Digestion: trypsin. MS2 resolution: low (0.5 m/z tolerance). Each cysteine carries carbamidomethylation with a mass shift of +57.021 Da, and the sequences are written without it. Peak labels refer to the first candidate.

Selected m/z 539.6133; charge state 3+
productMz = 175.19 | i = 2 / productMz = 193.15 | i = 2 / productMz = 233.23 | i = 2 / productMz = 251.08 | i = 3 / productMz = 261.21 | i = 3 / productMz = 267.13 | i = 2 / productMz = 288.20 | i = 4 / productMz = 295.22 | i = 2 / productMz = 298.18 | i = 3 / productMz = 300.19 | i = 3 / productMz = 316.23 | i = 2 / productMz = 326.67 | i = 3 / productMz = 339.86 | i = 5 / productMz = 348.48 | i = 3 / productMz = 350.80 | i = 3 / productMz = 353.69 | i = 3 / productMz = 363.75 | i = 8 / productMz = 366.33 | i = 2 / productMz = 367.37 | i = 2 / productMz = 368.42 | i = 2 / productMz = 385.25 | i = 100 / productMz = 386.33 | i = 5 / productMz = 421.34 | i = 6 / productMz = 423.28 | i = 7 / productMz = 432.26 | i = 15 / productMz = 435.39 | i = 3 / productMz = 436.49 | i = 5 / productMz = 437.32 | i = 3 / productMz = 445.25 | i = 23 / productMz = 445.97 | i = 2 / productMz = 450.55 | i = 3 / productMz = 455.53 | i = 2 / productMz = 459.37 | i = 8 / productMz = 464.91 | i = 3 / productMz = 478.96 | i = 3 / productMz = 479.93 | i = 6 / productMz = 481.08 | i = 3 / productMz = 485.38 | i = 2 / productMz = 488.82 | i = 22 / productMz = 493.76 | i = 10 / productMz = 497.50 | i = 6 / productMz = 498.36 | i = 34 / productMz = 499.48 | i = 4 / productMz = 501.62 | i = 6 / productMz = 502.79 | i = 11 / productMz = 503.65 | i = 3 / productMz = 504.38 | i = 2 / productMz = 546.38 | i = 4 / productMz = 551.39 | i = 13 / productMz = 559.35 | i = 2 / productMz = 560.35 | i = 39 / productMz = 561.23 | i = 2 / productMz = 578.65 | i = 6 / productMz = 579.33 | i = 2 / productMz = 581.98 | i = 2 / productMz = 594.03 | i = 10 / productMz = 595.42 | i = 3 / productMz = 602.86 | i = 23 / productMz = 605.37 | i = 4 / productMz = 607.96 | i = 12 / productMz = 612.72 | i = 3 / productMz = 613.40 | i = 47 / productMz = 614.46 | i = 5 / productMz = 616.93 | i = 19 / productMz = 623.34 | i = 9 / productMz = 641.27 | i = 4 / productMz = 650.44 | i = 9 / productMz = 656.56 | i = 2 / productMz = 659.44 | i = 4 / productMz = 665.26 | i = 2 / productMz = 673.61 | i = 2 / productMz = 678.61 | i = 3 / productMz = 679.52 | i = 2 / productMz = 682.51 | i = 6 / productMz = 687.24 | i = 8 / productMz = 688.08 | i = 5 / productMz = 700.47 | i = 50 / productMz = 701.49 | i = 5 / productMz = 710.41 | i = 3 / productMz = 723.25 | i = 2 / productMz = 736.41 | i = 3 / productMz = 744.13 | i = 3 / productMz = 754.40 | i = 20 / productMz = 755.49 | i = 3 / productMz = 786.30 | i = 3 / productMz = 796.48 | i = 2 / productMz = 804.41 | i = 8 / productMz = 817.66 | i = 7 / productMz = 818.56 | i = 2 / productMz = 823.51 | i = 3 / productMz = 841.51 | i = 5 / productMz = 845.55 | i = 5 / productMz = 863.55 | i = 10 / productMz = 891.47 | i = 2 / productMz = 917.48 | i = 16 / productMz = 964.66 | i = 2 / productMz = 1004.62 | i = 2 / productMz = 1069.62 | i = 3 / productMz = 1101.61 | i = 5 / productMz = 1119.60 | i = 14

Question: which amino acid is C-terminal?
R = arginine.

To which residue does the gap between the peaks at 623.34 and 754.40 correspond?
Here the gap is 131.06, a match for methionine (M) with its residue mass of 131.04.

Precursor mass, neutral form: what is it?
1615.818 Da. Working: subtract the proton mass 1.00728 from the m/z, then multiply by 3.

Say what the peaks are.
y1 +R 175.19, y2 +I 288.20, y3 +P 385.25, y4 +L 498.36, y5 +D 613.40, y6 +S 700.47, y6++ 350.80, y7 +Y 863.55, y7++ 432.26, y11++ 659.44, b2 +LW 300.19, b5 +HSV 623.34, b6 +M 754.40, b7 +Y 917.48, b7++ 459.37, b8 +S 1004.62, b8++ 502.79, b9 +D 1119.60, b9++ 560.35, b10++ +L 616.93, y8-H2O++ 488.82, y11-H2O++ 650.44, b5-H2O 605.37, b6-H2O 736.41, b8-H2O++ 493.76, b9-H2O++ 551.39, b10-H2O++ 607.96, y3 M+1 386.33, y4 M+1 499.48, y5 M+1 614.46, y6 M+1 701.49, b6 M+1 755.49

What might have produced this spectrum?
LWHSVMYSDLPIR
Match confidence: 0.99
Other possibilities: -

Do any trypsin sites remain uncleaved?
The peptide contains none.